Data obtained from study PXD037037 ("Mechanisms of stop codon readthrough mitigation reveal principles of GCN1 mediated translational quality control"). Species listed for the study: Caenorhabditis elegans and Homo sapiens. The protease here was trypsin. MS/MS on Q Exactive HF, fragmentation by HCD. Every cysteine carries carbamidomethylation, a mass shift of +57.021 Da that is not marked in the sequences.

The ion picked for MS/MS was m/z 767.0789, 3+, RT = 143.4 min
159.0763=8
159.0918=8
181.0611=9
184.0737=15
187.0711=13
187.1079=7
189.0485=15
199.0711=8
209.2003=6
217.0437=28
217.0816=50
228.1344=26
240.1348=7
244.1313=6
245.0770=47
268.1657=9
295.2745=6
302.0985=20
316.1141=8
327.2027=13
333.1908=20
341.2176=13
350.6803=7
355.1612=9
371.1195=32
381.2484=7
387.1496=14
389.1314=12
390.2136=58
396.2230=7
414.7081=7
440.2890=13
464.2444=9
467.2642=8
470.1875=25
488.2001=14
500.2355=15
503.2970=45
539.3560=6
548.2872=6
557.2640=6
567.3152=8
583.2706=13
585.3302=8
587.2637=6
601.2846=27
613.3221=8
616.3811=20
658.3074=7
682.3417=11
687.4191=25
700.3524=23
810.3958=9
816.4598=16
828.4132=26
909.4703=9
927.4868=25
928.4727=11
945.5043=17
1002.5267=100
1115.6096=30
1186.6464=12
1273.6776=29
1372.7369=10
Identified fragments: 333.1908 (y2), 390.2136 (y3), 503.2970 (y4), 616.3811 (y5), 687.4191 (y6), 816.4598 (y7), 945.5043 (y8), 1002.5267 (y9), 1115.6096 (y10), 1186.6464 (y11), 1273.6776 (y12), 1372.7369 (y13), 245.0770 (b2), 302.0985 (b3), 389.1314 (b4), 488.2001 (b5), 601.2846 (b6), 700.3524 (b7), 828.4132 (b8), 927.4868 (b9), 928.4727 (y8-NH3), 371.1195 (b4-H2O), 470.1875 (b5-H2O), 583.2706 (b6-H2O), 682.3417 (b7-H2O), 810.3958 (b8-H2O), 909.4703 (b9-H2O), 217.0816 (a2), 159.0763 (internal SA), 187.0711 (internal EG), 187.1079 (internal SV), 228.1344 (internal VQ), 244.1313 (internal GSV), 316.1141 (internal GEE), 327.2027 (internal VQV), 341.2176 (internal LVQ), 387.1496 (internal GEEA), 440.2890 (internal VLVQ), 159.0918 (imm(W))
ID: DEGSVLVQVVSAIGEEAILGWK
Certainty: almost certain, 99%
Mods: none | Monoisotopic mass: 2298.2107 Da | Matched intensity: 79% | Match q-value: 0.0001 | Taxon: Caenorhabditis elegans | Residues the ladder does not order: D1-E2, W21-K22